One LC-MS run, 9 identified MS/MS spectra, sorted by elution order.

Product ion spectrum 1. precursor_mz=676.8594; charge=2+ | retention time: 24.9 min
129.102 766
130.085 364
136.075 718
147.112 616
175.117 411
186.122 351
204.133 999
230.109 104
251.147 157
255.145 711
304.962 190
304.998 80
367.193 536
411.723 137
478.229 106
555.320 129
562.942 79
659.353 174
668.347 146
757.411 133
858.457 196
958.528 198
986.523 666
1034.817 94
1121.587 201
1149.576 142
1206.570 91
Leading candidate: RGEVLTTTQYGK
Est. probability: 0.99
Marked peaks:
m/z 147.11: y1
m/z 204.13: y2
m/z 367.19: y3
m/z 555.32: b5
m/z 757.41: b7
m/z 858.46: b8
m/z 986.52: b9
m/z 1149.58: b10
m/z 129.10: y1-H2O
m/z 130.09: y1-NH3
m/z 186.12: y2-H2O
m/z 478.23: y4-NH3
m/z 1121.59: y10-H2O
m/z 958.53: a9
m/z 668.35: parent-NH3++
m/z 230.11: internal TQ
m/z 136.08: Y immonium

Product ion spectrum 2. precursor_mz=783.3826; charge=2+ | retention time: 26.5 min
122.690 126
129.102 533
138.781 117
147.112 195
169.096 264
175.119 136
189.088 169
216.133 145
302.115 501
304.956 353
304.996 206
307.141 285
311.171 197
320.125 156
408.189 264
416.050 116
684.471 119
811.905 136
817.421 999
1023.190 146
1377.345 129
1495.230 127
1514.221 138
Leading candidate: TSMVDSKPAAAVTC(cam)K
Est. probability: 0.90
Marked peaks:
m/z 147.11: y1
m/z 307.14: y2
m/z 408.19: y3
m/z 817.42: y8
m/z 189.09: b2
m/z 320.13: b3
m/z 129.10: y1-H2O
m/z 302.12: b3-H2O
m/z 169.10: internal PA
m/z 216.13: internal SK
m/z 311.17: internal PAAA

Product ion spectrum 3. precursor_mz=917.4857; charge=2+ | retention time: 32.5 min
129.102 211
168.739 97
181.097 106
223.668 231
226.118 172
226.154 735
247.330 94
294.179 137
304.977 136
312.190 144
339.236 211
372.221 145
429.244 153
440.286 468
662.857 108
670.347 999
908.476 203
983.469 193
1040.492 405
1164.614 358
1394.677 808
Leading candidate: KPTLPASVGPSEPGSGPQK
Est. probability: 0.90
Marked peaks:
m/z 372.22: y3
m/z 429.24: y4
m/z 670.35: y7
m/z 983.47: y10
m/z 1040.49: y11
m/z 1394.68: y15
m/z 226.15: b2
m/z 440.29: b4
m/z 1164.61: b12
m/z 129.10: y1-H2O
m/z 908.48: parent-H2O++
m/z 226.12: internal PQ
m/z 294.18: internal PTL-H2O
m/z 312.19: internal PTL

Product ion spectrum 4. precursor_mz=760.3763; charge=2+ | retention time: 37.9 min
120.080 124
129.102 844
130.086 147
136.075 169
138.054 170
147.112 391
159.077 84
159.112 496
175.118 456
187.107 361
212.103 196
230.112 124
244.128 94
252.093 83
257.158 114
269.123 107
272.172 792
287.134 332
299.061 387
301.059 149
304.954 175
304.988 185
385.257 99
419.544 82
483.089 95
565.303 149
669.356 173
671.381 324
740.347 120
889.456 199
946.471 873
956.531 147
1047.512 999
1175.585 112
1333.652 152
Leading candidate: SVGTQTGSMTGQIPR
Est. probability: 0.99
Marked peaks:
m/z 175.12: y1
m/z 272.17: y2
m/z 385.26: y3
m/z 671.38: y6
m/z 889.46: y8
m/z 946.47: y9
m/z 1047.51: y10
m/z 1175.59: y11
m/z 1333.65: y13
m/z 187.11: b2
m/z 244.13: b3
m/z 159.11: a2
m/z 159.08: internal GT
m/z 212.10: internal TQ-H2O
m/z 230.11: internal TQ
m/z 269.12: internal GTQ-H2O
m/z 287.13: internal GTQ

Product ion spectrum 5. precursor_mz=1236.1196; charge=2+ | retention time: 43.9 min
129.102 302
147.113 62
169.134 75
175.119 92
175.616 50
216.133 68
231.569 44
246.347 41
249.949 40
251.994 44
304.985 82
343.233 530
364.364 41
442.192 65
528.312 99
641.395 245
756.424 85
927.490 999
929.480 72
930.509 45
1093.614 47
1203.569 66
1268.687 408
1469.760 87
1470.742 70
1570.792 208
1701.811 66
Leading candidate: LSKPSEQMTSNPQSTVDLGQPVK
Est. probability: 0.90
Marked peaks:
m/z 147.11: y1
m/z 343.23: y3
m/z 528.31: y5
m/z 641.40: y6
m/z 756.42: y7
m/z 1268.69: y12
m/z 1469.76: y14
m/z 1570.79: y15
m/z 1203.57: b11
m/z 129.10: y1-H2O
m/z 216.13: internal SK
m/z 442.19: internal PSEQ

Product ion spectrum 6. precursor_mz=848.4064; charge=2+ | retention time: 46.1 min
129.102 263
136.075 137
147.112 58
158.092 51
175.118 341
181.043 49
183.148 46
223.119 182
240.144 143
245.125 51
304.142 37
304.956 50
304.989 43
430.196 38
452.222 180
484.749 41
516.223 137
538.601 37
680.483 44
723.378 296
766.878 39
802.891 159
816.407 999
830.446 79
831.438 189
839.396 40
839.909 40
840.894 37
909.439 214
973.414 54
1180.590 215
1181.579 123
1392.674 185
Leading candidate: M(ox)RPDTLQDYIGQSR
Est. probability: 0.90
Marked peaks:
m/z 175.12: y1
m/z 723.38: y6
m/z 1180.59: y10
m/z 1392.67: y12
m/z 304.14: b2
m/z 516.22: b4
m/z 158.09: y1-NH3
m/z 245.13: y2-NH3
m/z 240.14: b2-CH4SO
m/z 452.22: b4-CH4SO
m/z 909.44: b8-CH4SO
m/z 816.41: parent-CH4SO++
m/z 839.40: parent-H2O++
m/z 136.08: Y immonium

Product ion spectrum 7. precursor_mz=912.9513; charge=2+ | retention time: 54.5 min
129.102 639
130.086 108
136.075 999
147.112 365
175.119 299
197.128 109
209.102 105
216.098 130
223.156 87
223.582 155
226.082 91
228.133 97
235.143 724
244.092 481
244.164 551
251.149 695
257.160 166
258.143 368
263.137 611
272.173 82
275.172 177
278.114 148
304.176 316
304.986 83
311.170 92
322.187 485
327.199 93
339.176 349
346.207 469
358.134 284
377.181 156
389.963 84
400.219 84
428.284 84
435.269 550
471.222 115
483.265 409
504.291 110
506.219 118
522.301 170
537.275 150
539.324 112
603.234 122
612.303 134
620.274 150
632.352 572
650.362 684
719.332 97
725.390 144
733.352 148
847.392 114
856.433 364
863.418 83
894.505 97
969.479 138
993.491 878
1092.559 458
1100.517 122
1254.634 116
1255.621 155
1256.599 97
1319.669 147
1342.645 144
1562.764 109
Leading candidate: VYNENLVHMIEHAQK
Est. probability: 0.99
Marked peaks:
m/z 147.11: y1
m/z 275.17: y2
m/z 346.21: y3
m/z 483.27: y4
m/z 612.30: y5
m/z 725.39: y6
m/z 856.43: y7
m/z 993.49: y8
m/z 1092.56: y9
m/z 1319.67: y11
m/z 1562.76: y13
m/z 863.42: y14++
m/z 263.14: b2
m/z 377.18: b3
m/z 506.22: b4
m/z 620.27: b5
m/z 733.35: b6
m/z 969.48: b8
m/z 1100.52: b9
m/z 1342.65: b11
m/z 129.10: y1-H2O
m/z 130.09: y1-NH3
m/z 257.16: y2-H2O
m/z 258.14: y2-NH3
m/z 603.23: b5-NH3
m/z 235.14: a2
m/z 209.10: internal HA
m/z 216.10: internal NE-CO
m/z 226.08: internal NE-H2O
m/z 228.13: internal NL
m/z 244.09: internal NE
m/z 278.11: internal YN
m/z 327.20: internal NLV
m/z 358.13: internal NEN
m/z 471.22: internal NENL
m/z 136.08: Y immonium

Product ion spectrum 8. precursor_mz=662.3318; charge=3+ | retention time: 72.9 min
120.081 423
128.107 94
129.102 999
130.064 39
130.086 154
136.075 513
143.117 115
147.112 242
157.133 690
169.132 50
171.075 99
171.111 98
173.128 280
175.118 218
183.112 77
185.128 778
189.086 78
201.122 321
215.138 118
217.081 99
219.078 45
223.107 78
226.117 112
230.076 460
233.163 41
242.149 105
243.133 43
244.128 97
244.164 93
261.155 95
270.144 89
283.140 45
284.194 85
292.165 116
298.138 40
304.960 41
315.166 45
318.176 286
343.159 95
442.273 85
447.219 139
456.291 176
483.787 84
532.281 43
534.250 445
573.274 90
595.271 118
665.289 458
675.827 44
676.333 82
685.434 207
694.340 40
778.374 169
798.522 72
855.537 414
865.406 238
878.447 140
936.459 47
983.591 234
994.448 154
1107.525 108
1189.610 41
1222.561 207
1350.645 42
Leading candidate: LAVTSYKDIESLMSEGNK
Est. probability: 0.99
Marked peaks:
m/z 147.11: y1
m/z 261.16: y2
m/z 318.18: y3
m/z 447.22: y4
m/z 534.25: y5
m/z 665.29: y6
m/z 778.37: y7
m/z 865.41: y8
m/z 994.45: y9
m/z 1107.53: y10
m/z 1222.56: y11
m/z 1350.65: y12
m/z 675.83: y12++
m/z 936.46: y17++
m/z 185.13: b2
m/z 284.19: b3
m/z 129.10: y1-H2O
m/z 130.09: y1-NH3
m/z 244.13: y2-NH3
m/z 1189.61: b11-H2O
m/z 157.13: a2
m/z 143.12: internal AV-CO
m/z 171.08: internal TS-H2O
m/z 171.11: internal AV
m/z 173.13: internal VT-CO
m/z 183.11: internal VT-H2O
m/z 189.09: internal TS
m/z 201.12: internal VT
m/z 215.14: internal IE-CO
m/z 217.08: internal ES
m/z 219.08: internal MS
m/z 243.13: internal IE
m/z 292.17: internal YK
m/z 136.08: Y immonium

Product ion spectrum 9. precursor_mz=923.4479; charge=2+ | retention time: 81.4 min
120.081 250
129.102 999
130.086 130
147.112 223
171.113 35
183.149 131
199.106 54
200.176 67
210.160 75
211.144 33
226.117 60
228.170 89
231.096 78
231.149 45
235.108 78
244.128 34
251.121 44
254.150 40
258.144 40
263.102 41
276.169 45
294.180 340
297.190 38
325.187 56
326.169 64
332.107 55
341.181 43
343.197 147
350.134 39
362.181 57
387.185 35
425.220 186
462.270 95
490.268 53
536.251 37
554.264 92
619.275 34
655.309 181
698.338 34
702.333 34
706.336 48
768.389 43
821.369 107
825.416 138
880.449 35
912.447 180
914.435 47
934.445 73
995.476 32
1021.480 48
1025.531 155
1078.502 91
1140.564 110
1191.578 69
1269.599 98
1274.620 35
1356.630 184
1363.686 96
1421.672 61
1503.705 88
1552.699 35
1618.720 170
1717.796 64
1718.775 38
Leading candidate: KVDFSEDLSGLTEMFK
Est. probability: 0.99
Marked peaks:
m/z 147.11: y1
m/z 294.18: y2
m/z 425.22: y3
m/z 554.26: y4
m/z 655.31: y5
m/z 768.39: y6
m/z 825.42: y7
m/z 912.45: y8
m/z 1025.53: y9
m/z 1140.56: y10
m/z 1269.60: y11
m/z 1356.63: y12
m/z 1503.71: y13
m/z 1618.72: y14
m/z 1717.80: y15
m/z 228.17: b2
m/z 343.20: b3
m/z 490.27: b4
m/z 706.34: b6
m/z 821.37: b7
m/z 934.45: b8
m/z 1021.48: b9
m/z 1078.50: b10
m/z 1191.58: b11
m/z 1421.67: b13
m/z 1552.70: b14
m/z 129.10: y1-H2O
m/z 130.09: y1-NH3
m/z 276.17: y2-H2O
m/z 536.25: y4-H2O
m/z 210.16: b2-H2O
m/z 211.14: b2-NH3
m/z 325.19: b3-H2O
m/z 326.17: b3-NH3
m/z 1274.62: b12-H2O
m/z 702.33: b13-H2O++
m/z 200.18: a2
m/z 462.27: a4
m/z 914.44: parent-H2O++
m/z 171.11: internal GL
m/z 231.10: internal TE
m/z 235.11: internal FS
m/z 258.14: internal LSG
m/z 263.10: internal DF
m/z 332.11: internal SED
m/z 350.13: internal DFS
m/z 120.08: F immonium

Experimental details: The analysed material came from Mus musculus. Recorded for this sample: material: male germ cells; fraction: fraction 3. Enzyme used for proteolysis: trypsin. How were the spectra acquired? On Q Exactive HF, using HCD.